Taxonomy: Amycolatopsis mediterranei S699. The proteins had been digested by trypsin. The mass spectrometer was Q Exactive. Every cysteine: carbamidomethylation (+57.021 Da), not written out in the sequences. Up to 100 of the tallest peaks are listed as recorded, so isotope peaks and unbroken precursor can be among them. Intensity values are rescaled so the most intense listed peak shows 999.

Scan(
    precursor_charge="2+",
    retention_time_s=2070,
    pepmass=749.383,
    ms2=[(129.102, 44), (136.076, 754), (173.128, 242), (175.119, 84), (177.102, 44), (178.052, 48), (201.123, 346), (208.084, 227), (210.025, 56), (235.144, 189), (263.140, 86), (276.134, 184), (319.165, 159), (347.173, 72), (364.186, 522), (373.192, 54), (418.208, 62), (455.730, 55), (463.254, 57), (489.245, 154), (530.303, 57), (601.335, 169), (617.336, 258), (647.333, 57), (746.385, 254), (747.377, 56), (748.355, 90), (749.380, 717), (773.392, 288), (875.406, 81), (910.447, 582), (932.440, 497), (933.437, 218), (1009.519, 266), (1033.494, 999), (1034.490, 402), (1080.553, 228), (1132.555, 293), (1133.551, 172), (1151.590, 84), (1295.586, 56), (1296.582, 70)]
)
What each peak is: 175.119: y1, 601.335: y6, 773.392: y8, 910.447: y9, 455.730: y9(2+), 1009.519: y10, 1080.553: y11, 1151.590: y12, 647.333: y14(2+), 276.134: b3, 347.173: b4, 418.208: b5, 489.245: b6, 177.102: a2, 749.380: precursor(2+)
Sequence: GFAAAAVHGDLGQGAR, firm
PTMs: none | Monoisotopic mass: 1496.7484 Da | From protein: RNA helicase (RAM_05630, A0A9R0NS15) | Organism: Amycolatopsis mediterranei | Precursor neutral mass: 1496.751 Da
Likely also present: SLYVTGEESAGQVR (2+), giving 201.123: b2, 364.186: b3, 463.254: b4, 530.303: y5, 617.336: y6, 932.440: y9, 1033.494: y10, 1132.555: y11